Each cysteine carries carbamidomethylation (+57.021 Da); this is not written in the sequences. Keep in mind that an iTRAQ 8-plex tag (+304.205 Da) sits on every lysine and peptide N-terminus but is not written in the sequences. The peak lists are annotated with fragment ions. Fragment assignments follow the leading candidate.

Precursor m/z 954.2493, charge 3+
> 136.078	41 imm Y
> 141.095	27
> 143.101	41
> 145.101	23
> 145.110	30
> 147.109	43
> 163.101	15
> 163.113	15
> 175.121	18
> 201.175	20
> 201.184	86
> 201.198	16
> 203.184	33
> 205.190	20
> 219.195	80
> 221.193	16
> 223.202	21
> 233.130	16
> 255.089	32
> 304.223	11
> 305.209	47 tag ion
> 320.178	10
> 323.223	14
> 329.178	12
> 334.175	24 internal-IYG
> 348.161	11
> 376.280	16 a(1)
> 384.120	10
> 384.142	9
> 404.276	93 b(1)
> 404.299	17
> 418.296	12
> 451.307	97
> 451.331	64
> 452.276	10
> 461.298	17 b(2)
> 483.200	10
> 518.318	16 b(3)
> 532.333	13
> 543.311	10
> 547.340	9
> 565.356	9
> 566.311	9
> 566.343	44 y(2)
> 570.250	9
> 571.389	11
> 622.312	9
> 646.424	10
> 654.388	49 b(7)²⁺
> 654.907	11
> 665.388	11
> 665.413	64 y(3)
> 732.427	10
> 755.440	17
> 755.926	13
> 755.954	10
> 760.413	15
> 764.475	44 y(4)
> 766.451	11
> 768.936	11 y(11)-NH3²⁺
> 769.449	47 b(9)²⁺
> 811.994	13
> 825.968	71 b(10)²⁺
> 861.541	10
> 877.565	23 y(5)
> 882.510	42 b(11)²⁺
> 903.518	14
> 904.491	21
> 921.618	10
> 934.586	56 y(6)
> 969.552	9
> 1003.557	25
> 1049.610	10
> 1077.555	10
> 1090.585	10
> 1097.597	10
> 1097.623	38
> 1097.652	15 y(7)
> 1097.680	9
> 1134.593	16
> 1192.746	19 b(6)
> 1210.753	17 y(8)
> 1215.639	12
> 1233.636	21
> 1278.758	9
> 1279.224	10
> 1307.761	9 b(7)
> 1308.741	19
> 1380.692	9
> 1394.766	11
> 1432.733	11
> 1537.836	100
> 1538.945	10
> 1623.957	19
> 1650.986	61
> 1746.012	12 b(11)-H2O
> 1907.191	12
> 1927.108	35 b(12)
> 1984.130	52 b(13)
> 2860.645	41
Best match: VGGKLEDTELIYGIVVDK
Conf.: firm, 99%
Other candidates: none in contention
Monoisotopic mass: 2859.6725 Da | Mass error: +18.7 ppm

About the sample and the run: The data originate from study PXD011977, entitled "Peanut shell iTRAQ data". Biological source: Arachis hypogaea. Sample conditions: run type: fraction series; material: shell; extract: high-pH reversed-phase peptide fraction; itraq channels: mixed treatment conditions. The enzyme used for digestion was trypsin. Acquired on TripleTOF 5600.